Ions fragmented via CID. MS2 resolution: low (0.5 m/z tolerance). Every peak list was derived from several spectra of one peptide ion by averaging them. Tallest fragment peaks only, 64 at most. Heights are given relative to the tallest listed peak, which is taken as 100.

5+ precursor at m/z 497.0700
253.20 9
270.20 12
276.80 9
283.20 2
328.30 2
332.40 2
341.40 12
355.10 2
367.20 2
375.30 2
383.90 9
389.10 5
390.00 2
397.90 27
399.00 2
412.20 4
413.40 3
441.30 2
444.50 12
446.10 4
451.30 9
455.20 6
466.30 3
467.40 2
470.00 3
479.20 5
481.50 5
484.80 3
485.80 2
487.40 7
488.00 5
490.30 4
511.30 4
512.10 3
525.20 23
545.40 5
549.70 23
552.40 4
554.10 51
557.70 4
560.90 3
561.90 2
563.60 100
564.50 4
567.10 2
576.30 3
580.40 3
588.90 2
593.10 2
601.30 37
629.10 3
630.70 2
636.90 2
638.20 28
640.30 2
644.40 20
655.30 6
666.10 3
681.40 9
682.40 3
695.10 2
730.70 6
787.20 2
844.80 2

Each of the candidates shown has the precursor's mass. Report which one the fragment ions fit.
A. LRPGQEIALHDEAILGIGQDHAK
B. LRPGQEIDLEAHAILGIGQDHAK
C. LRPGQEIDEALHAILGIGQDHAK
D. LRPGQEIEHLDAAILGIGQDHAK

Selected: B, LRPGQEIDLEAHAILGIGQDHAK.

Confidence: 99%
Fragment ions: {"b2-NH3+": 253.20, "b2+": 270.20, "b5++": 276.80, "b6++": 341.40, "b3+": 367.20, "b7++": 397.90, "y13+++": 444.50, "y15+++": 525.20, "b5+": 552.40, "y16+++": 563.60, "y17+++": 601.30, "y6-NH3+ or y18-H2O+++": 638.20, "y18+++": 644.40, "y6+": 655.30, "b6+": 681.40, "b6+ isotope": 682.40}